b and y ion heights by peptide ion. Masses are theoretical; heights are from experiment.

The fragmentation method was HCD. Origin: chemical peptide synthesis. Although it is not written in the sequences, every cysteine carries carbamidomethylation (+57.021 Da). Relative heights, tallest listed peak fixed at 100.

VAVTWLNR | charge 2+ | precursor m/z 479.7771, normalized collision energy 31
(171.113,64.0) <b2>
(175.119,9.0) <y1>
(270.181,7.0) <b3>
(289.162,8.0) <y2>
(294.666,2.0) <y4++>
(345.190,4.0) <y5++>
(371.229,3.0) <b4>
(402.246,24.0) <y3>
(588.325,50.0) <y4>
(689.373,100.0) <y5>
(788.441,68.0) <y6>
(859.478,36.0) <y7>

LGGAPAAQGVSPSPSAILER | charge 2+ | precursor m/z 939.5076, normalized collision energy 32
(171.113,2.0) <b2>
(175.119,9.0) <y1>
(228.134,16.0) <b3>
(299.171,9.0) <b4>
(304.162,5.0) <y2>
(396.224,6.0) <b5>
(417.246,10.0) <y3>
(467.261,10.0) <b6>
(530.330,4.0) <y4>
(538.298,13.0) <b7>
(601.367,3.0) <y5>
(666.357,9.0) <b8>
(670.862,1.0) <y13++>
(688.399,1.0) <y6>
(706.381,3.0) <y14++>
(723.378,5.0) <b9>
(785.452,16.0) <y7>
(790.426,39.0) <y16++>
(822.447,7.0) <b10>
(825.944,2.0) <y17++>
(872.484,5.0) <y8>
(909.479,4.0) <b11>
(969.536,76.0) <y9>
(1056.568,100.0) <y10>
(1155.637,17.0) <y11>
(1212.658,70.0) <y12>
(1340.717,31.0) <y13>
(1411.754,20.0) <y14>
(1482.791,6.0) <y15>
(1579.844,15.0) <y16>

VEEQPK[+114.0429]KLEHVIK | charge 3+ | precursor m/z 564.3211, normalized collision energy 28
(147.113,7.0) <y1>
(229.118,38.0) <b2>
(260.197,6.0) <y2>
(358.161,5.0) <b3>
(359.265,4.0) <y3>
(486.219,3.0) <b4>
(496.324,3.0) <y4>
(603.372,63.0) <y9++>
(625.367,3.0) <y5>
(666.849,7.0) <b10++>
(667.401,11.0) <y10++>
(716.383,5.0) <b11++>
(731.922,100.0) <y11++>
(738.451,5.0) <y6>
(772.925,6.0) <b12++>
(796.444,86.0) <y12++>
(866.546,4.0) <y7>
(1205.736,10.0) <y9>

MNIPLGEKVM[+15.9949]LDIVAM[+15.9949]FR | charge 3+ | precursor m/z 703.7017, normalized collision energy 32
(175.119,5.0) <y1>
(246.091,100.0) <b2>
(322.187,2.0) <y2>
(359.175,10.0) <b3>
(469.223,2.0) <y3>
(540.260,7.0) <y4>
(639.328,7.0) <y5>
(677.865,5.0) <y11++>
(742.386,2.0) <y12++>
(752.412,6.0) <y6>
(770.897,10.0) <y13++>
(827.439,9.0) <y14++>
(867.439,8.0) <y7>
(875.965,45.0) <y15++>
(932.507,3.0) <y16++>
(980.523,5.0) <y8>
(1127.559,6.0) <y9>
(1226.627,4.0) <y10>
(1354.722,1.0) <y11>

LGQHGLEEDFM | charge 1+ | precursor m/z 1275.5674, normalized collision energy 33
(171.113,11.0) <b2>
(297.127,4.0) <y2>
(299.171,13.0) <b3>
(436.230,50.0) <b4>
(493.252,100.0) <b5>
(541.196,1.0) <y4>
(606.336,69.0) <b6>
(735.378,45.0) <b7>
(783.323,2.0) <y6>
(840.344,1.0) <y7>
(864.421,25.0) <b8>
(977.403,41.0) <y8>
(979.448,48.0) <b9>
(1126.516,15.0) <b10>
(1162.483,7.0) <y10>

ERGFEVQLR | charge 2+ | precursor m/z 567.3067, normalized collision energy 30
(175.119,39.0) <y1>
(286.151,14.0) <b2>
(288.203,5.0) <y2>
(343.172,1.0) <b3>
(359.680,2.0) <b6++>
(416.262,10.0) <y3>
(423.709,2.0) <b7++>
(490.241,4.0) <b4>
(502.785,100.0) <y8++>
(515.330,26.0) <y4>
(619.283,23.0) <b5>
(644.373,15.0) <y5>
(718.352,12.0) <b6>
(791.441,5.0) <y6>
(846.410,23.0) <b7>
(848.462,39.0) <y7>
(959.495,18.0) <b8>